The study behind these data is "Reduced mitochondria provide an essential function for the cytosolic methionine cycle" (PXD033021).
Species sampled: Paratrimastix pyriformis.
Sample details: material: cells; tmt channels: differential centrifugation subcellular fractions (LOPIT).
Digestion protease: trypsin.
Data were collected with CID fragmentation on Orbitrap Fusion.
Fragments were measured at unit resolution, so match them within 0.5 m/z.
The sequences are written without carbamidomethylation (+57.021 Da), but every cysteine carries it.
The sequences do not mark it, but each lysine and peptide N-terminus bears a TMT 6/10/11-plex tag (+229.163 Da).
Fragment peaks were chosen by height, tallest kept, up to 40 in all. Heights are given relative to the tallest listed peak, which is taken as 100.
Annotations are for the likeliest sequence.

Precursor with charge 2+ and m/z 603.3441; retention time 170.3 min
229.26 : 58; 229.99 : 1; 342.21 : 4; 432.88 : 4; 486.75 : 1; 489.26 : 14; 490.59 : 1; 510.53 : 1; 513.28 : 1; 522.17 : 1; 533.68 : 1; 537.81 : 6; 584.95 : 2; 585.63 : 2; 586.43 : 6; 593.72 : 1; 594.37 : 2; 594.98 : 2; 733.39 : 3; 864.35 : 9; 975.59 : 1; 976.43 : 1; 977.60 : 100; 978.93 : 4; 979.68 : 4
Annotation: 229.26 = y2, 342.21 = y3, 733.39 = b4, 864.35 = b5, 977.60 = b6, 489.26 = b2-NH3
Putative peptide: EFINMLPL - leaning, 70%; or another sequence or form - doubtful, 30%